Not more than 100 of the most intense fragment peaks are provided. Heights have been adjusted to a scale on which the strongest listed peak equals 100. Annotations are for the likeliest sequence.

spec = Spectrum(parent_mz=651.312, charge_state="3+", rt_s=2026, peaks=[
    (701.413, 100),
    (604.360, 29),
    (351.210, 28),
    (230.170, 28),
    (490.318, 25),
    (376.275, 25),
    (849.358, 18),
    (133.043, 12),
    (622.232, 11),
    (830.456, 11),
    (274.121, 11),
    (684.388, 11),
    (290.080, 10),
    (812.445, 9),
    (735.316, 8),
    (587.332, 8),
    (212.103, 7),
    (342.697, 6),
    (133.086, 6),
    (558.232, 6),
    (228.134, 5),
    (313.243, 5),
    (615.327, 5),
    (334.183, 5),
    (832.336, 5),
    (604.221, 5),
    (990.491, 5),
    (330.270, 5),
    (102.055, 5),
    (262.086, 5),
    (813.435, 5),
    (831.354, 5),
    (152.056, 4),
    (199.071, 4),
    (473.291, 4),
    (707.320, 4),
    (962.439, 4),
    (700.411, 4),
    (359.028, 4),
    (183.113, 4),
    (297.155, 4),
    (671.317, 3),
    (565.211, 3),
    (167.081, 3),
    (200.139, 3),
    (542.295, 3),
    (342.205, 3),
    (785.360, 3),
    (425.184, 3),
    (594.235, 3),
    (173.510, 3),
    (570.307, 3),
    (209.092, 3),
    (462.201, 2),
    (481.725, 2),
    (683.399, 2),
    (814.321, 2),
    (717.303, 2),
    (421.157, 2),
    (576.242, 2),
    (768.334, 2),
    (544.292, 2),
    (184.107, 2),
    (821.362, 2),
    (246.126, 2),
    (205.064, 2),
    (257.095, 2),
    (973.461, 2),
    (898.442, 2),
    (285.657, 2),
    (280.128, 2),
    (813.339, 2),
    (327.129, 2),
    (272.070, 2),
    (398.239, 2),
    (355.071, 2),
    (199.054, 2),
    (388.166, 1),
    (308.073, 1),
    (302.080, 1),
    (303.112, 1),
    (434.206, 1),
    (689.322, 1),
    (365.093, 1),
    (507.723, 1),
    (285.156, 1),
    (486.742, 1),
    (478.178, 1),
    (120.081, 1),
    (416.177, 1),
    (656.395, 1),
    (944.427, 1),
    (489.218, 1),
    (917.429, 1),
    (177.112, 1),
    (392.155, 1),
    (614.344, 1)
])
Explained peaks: y1 +K[+229.1629] (376.275); y2 +N (490.318); y3 +N (604.360); y4 +P (701.413); y4^2 (351.210); y5 +E (830.456); y6 +C[+57.0215] (990.491); b2 +LC[+57.0215] (274.121); b3 +M[+15.9949] (421.157); b4 +G (478.178); b5 +S (565.211); b6 +G (622.232); b7 +L (735.316); b8 +N (849.358); b9 +L (962.439); y2-17 (473.291); y3-17 (587.332); y4-18 (683.399); y4-17 (684.388); y4-17^2 (342.697); y5-18 (812.445); y5-17 (813.435); y6-17 (973.461); y6-18^2 (486.742); b6-64 (558.232); b6-18 (604.221); b7-64 (671.317); b7-18 (717.303); b8-64 (785.360); b8-18 (831.354); b8-17 (832.336); b9-64 (898.442); b9-18 (944.427); a2 (246.126); a6 (594.235); a7 (707.320); a8 (821.362); internal PN-28 (184.107); internal LN-28 (200.139); internal M[+15.9949]G (205.064); internal PN (212.103); internal LN (228.134); internal C[+57.0215]E-28 (262.086); internal C[+57.0215]E-18 (272.070); internal GLN (285.156); internal C[+57.0215]E (290.080); internal C[+57.0215]M[+15.9949] (308.073); internal C[+57.0215]M[+15.9949]G (365.093); internal NLC[+57.0215] (388.166); internal GLNL (398.239); immonium E (102.055); immonium C(cam) (133.043); tag ion (230.170)
Sequence: LC[+57.0215]M[+15.9949]GSGLNLC[+57.0215]EPNNK[+229.1629] - very high, 99%
PTMs: carbamidomethylation on C2, oxidation on M3, carbamidomethylation on C10 and a TMT 6/10/11-plex tag on K15; Chemical formula: C76[13C]4H135N22[15N]O27S3; Theoretical neutral mass: 1950.9164 Da; Share of listed intensity explained: 80%; Bond coverage: 13 of 14; Protein match: Serotransferrin (TF, P02787); Location: 516-530

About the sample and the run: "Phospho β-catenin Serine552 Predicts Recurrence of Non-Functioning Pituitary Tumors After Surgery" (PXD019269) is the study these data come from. Organism(s): Homo sapiens. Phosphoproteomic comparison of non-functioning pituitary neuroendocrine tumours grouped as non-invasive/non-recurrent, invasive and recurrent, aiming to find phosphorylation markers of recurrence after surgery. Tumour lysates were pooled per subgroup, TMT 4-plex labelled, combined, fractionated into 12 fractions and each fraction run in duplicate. Experimental condition: material: pituitary tumour tissue; clinical group: non-functioning pituitary tumour; extract: TiO2 phosphopeptide enrichment; tmt channels: non-invasive/non-recurrent (126), invasive (127, 129), recurrent (130); fraction: bRPLC fraction 5. The sample was digested using trypsin. The instrument in this experiment was LTQ Orbitrap; ions were fragmented by HCD.